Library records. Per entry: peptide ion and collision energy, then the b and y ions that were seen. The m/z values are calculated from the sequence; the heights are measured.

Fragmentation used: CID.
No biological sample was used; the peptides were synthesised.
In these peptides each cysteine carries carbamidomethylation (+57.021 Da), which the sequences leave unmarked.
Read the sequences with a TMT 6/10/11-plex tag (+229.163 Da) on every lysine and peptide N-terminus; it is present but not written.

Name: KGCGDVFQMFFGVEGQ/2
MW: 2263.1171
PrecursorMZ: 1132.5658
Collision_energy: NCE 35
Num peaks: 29
489.230 130 y5
587.428 50 b1
636.299 70 y6
644.450 10 b2
675.866 330 b8^2
741.386 300 b9^2
783.367 50 y7
804.480 10 b3
814.920 579 b10^2
861.502 20 b4
888.454 310 b11^2
914.408 20 y8
916.965 999 b12^2
966.499 729 b13^2
976.529 350 b5
1031.021 879 b14^2
1042.466 60 y9
1059.531 370 b15^2
1075.597 140 b6
1189.535 20 y10
1222.665 140 b7
1288.603 20 y11
1350.724 180 b8
1481.765 190 b9
1628.833 180 b10
1677.704 10 y15
1775.901 70 b11
1832.923 20 b12
1931.991 10 b13

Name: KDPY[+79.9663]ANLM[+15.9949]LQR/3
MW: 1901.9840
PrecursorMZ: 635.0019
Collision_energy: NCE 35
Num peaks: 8
294.218 20 b1^2
351.731 999 b2^2
587.428 20 b1
601.275 60 y9^2
614.312 470 b6^2
702.455 40 b2
864.943 20 b10^2
1201.544 190 y9

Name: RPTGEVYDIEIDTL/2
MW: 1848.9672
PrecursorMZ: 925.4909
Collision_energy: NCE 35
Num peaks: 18
386.271 20 b1
516.787 20 b7^2
574.301 340 b8^2
630.843 90 b9^2
695.364 440 b10^2
703.387 10 y6
751.906 160 b11^2
770.436 40 b5
809.420 999 b12^2
818.414 10 y7
859.944 240 b13^2
869.504 60 b6
1032.568 30 b7
1147.594 170 b8
1260.679 50 b9
1389.721 70 b10
1502.805 30 b11
1617.832 20 b12

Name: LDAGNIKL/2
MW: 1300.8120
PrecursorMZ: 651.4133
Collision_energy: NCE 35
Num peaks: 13
343.254 140 b1
458.281 949 b2
489.360 240 y2
529.318 130 b3
585.866 739 b7^2
586.340 140 b4
602.444 110 y3
700.383 190 b5
716.487 70 y4
773.508 210 y5
813.467 170 b6
844.545 999 y6
959.572 440 y7

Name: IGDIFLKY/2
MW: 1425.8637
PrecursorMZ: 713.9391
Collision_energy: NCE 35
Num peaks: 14
343.254 100 b1
400.276 50 b2
514.305 30 y6^2
515.303 999 b3
539.339 160 y2
623.402 599 b7^2
628.387 120 b4
652.423 120 y3
775.455 120 b5
799.492 190 y4
888.539 110 b6
912.576 789 y5
1027.603 40 y6
1084.624 250 y7

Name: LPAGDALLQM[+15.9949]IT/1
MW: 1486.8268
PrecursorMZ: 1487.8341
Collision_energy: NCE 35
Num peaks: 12
511.344 40 b3
568.366 20 b4
621.328 10 y5
683.393 619 b5
754.430 180 b6
805.449 20 y7
867.514 420 b7
980.598 609 b8
1108.656 729 b9
1145.587 629 y11
1255.692 500 b10
1368.776 999 b11